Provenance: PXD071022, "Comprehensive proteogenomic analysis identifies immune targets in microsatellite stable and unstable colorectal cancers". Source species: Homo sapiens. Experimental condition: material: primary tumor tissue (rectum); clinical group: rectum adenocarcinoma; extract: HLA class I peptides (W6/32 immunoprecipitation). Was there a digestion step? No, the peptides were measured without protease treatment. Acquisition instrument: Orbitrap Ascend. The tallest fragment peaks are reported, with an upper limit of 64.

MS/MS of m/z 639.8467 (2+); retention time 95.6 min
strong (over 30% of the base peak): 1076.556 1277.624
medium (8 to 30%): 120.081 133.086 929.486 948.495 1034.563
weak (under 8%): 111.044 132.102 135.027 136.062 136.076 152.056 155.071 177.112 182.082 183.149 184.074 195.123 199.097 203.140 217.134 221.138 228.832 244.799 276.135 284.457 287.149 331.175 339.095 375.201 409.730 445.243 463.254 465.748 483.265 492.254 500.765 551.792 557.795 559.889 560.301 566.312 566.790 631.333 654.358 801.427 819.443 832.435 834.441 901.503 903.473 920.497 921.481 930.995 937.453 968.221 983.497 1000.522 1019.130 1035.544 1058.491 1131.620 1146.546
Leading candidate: FPISREAFQAL (confident, 99%)
PTMs: none; Molecular formula: C60H91N15O16; Monoisotopic mass: 1277.6768 Da; Precursor mass error: +1.6 ppm; Source protein: Twinfilin-1 (TWF1, Q12792); Stretches of unproven order: R5-A7
Annotation:
* 132.102 = y1
* 203.140 = y2
* 834.441 = y7
* 921.481 = y8
* 1034.563 = y9
* 1131.620 = y10
* 566.312 = y10²⁺
* 445.243 = b4
* 801.427 = b7
* 948.495 = b8
* 1076.556 = b9
* 903.473 = y8-H2O
* 557.795 = y10-NH3²⁺
* 465.748 = b8-H2O²⁺
* 217.134 = a2
* 920.497 = a8
* 631.333 = precursor-NH3²⁺
* 654.358 = internal PISREA
* 120.081 = imm. F